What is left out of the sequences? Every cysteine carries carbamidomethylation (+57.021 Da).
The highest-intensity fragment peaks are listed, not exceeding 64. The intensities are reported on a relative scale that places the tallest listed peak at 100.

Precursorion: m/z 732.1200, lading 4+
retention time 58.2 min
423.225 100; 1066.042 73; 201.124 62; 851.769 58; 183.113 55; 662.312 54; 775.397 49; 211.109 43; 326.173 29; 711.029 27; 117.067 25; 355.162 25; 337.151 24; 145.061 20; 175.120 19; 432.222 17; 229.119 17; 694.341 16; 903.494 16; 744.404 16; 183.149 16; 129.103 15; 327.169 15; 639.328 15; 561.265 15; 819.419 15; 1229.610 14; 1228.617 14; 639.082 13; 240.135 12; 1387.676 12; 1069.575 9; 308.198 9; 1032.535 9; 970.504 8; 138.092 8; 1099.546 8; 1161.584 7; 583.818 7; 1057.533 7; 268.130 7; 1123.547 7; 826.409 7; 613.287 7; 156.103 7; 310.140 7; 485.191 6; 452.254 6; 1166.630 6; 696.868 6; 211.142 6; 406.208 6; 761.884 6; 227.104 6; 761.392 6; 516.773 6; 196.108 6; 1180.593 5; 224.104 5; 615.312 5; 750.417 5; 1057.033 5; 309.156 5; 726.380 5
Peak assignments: internal GS-CO = 117.07, internal GS = 145.06, y(1) = 175.12, a(2) = 201.12, b(2)-H2O = 211.11, internal PE = 227.10, b(2) = 229.12, b(3)-H2O = 268.13, internal PPL = 308.20, internal PLD = 326.17, b(4)-H2O = 355.16, internal PPLD = 423.23, y(3) = 432.22, y(7) 2+ = 452.25, internal PEEE = 485.19, y(8) 2+ = 516.77, y(4) = 561.27, internal PEEEK = 613.29, y(5) = 662.31, y(11) 2+ = 694.34, y(17) 3+ = 711.03, internal PTERFL = 744.40, b(14)-NH3 2+ = 761.39, y(6) = 775.40, y(20) 3+ = 819.42, y(21) 3+ = 851.77, y(7) = 903.49, y(8) = 1032.54, y(17)-H2O 2+ = 1057.03, y(17)-NH3 2+ = 1057.53, y(17) 2+ = 1066.04, y(18) 2+ = 1123.55, y(9) = 1161.58, y(20) 2+ = 1228.62, y(11) = 1387.68
Match: EVGSPPLDPTERFLPEEEKLTEQER
Probability: 0.99
Modifications: none | Monoisotopic mass: 2924.4403 Da | Bond coverage: 14 of 24 | Source protein: KIF-binding protein (KIFBP, Q96EK5) | Protein's organism: Homo sapiens

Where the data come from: Material from Homo sapiens was analysed. The digestion used trypsin. Fragmentation type: HCD.